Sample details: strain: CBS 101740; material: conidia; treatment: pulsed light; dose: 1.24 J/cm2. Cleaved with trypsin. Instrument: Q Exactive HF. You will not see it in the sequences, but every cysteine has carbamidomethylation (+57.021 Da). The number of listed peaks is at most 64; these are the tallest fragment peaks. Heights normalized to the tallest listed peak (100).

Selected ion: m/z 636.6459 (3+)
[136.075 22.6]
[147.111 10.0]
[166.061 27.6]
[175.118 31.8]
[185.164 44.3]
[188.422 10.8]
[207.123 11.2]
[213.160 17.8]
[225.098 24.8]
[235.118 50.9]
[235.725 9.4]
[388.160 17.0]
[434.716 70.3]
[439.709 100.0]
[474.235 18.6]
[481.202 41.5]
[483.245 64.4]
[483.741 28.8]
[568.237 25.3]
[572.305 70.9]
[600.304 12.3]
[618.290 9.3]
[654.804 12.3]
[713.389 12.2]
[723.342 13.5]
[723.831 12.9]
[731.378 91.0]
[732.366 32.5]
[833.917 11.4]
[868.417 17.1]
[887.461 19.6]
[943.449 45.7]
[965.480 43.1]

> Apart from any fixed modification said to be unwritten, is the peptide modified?
Nope.

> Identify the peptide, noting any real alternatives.
VLYSHLDDPHGQEIER
Confidence: 99%

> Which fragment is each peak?
imm(Y) at 136.075 | y1 at 175.118 | a2 at 185.164 | int PH-CO at 207.123 | b2 at 213.160 | int SH at 225.098 | int PH at 235.118 | int YSH at 388.160 | y7(2+) at 434.716 | y8-H2O(2+) at 474.235 | int HLDD at 481.202 | y8(2+) at 483.245 | b5 at 600.304 | y11(2+) at 654.804 | b6 at 713.389 | y12(2+) at 723.342 | y6 at 731.378 | y7 at 868.417 | b8 at 943.449 | y8 at 965.480

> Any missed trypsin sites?
Zero.

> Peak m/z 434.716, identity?
The peak at m/z 434.716 is assigned to y7(2+), which represents the last 7 residues (HGQEIER), charge 2+.

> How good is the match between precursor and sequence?
Referenced to the computed m/z of 636.6464, the error is -0.8 ppm.